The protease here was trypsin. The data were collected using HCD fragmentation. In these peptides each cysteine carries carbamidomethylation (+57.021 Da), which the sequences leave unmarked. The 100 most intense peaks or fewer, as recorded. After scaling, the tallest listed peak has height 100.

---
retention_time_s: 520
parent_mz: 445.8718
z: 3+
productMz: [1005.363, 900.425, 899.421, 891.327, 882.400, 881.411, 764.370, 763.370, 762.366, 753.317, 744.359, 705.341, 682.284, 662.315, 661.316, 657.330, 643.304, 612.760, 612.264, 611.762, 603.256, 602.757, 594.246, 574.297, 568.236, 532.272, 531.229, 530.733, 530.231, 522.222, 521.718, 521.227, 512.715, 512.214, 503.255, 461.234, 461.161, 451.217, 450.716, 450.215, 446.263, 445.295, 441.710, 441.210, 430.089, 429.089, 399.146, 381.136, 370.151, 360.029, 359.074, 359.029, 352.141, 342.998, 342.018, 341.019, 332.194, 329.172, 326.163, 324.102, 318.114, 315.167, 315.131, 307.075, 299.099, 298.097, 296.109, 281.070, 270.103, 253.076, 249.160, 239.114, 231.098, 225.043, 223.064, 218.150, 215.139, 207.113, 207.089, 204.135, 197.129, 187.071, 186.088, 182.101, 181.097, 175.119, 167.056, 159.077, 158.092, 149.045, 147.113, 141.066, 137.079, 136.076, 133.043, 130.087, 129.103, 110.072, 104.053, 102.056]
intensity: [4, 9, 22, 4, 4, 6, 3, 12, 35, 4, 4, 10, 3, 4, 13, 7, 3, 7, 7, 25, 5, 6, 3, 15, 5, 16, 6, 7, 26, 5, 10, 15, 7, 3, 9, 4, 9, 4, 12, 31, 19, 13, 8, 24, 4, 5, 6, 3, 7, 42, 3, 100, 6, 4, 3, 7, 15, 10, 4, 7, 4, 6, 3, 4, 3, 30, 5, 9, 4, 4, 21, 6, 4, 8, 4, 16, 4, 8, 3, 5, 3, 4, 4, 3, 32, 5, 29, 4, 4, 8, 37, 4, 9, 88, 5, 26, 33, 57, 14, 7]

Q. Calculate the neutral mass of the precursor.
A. 1334.594 Da, obtained as 3 × (m/z − 1.00728).

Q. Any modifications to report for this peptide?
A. Negative.

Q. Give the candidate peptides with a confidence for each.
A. IYCHTEAENAK
Conf.: 99%
Also possible: -

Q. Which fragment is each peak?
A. 102.06: imm(E), 110.07: imm(H), 129.10: y1-H2O, 130.09: y1-NH3, 133.04: imm(C(cam)), 136.08: imm(Y), 137.08: imm(Y) isotope, 147.11: y1, 158.09: internal NA-CO, 186.09: internal NA, 218.15: y2, 231.10: internal TE, 239.11: internal HT, 249.16: a2, 270.10: internal CH-CO, 296.11: internal YC-CO, 298.10: internal CH, 299.10: internal CH isotope, 315.13: internal AEN, 315.17: y3-NH3, 324.10: internal YC, 332.19: y3, 381.14: internal CHT-H2O, 399.15: internal CHT, 441.21: y8-H2O++, 441.71: y8-H2O++ isotope, 450.22: y8++, 450.72: y8++ isotope, 451.22: y8++ 2nd isotope, 461.16: internal YCH, 461.23: y4, 521.23: y9-H2O++, 521.72: y9-NH3++, 522.22: y9-NH3++ isotope, 530.23: y9++, 530.73: y9++ isotope, 532.27: y5, 602.76: y10-H2O++, 603.26: y10-H2O++ isotope, 611.76: y10++, 612.26: y10++ isotope, 612.76: y10++ 2nd isotope, 643.30: y6-H2O, 661.32: y6, 662.32: y6 isotope, 744.36: y7-H2O, 762.37: y7, 763.37: y7 isotope, 764.37: y7 2nd isotope, 881.41: y8-H2O, 882.40: y8-NH3, 899.42: y8, 900.43: y8 isotope

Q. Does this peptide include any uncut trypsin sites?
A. None were missed.

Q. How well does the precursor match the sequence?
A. Calculation gives m/z 445.8714, hence an error of +0.8 ppm.